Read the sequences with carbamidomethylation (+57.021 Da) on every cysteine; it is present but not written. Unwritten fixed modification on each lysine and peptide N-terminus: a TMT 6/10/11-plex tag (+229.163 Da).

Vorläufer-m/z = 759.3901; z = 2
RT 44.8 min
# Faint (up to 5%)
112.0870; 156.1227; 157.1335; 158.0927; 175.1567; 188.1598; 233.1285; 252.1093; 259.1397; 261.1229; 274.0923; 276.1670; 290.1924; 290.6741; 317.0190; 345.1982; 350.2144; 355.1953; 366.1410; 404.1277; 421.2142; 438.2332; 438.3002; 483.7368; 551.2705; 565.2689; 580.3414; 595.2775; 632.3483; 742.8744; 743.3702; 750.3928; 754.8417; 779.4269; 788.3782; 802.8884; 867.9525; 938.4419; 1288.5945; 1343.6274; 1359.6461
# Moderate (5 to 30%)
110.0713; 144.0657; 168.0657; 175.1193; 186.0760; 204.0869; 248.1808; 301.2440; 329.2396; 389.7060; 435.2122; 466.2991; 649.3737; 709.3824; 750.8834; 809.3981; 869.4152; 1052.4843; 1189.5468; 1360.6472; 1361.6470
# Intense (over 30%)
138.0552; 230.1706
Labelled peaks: imm(H) at 110.0713; imm(R-NH3) at 112.0870; y1-NH3 at 158.0927; y1 at 175.1193; cleaved tag at 230.1706; y2-NH3 at 259.1397; y2 at 276.1670; a1 at 301.2440; b1 at 329.2396; b5²⁺ at 435.2122; a2 at 438.3002; b2 at 466.2991; b6²⁺ at 483.7368; b7²⁺ at 565.2689; b3 at 580.3414; y9²⁺ at 595.2775; y5 at 649.3737; b4 at 709.3824; precursor-H2O²⁺ at 750.3928; precursor-NH3²⁺ at 750.8834; y6 at 809.3981; b5 at 869.4152; y7 at 938.4419; y8 at 1052.4843; y9 at 1189.5468
Hits:
1) VHNECPYITR (prob. 0.99)
PTMs: only the fixed ones
Formula: C63[13C]4H105N18[15N]O19S
Monoisotopic mass: 1516.7659 Da
Matched intensity: 42%
Bond coverage: 9 of 9
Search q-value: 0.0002

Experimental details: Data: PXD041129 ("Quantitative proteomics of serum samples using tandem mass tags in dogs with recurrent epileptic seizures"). The material is from Canis lupus. Serum proteins reduced, alkylated, acetone precipitated, trypsin digested, TMT six-plex labeled, combined with internal standard pool; nanoLC C18 120 min gradient, Q Exactive Plus DDA Top8. Protein digestion was performed with trypsin.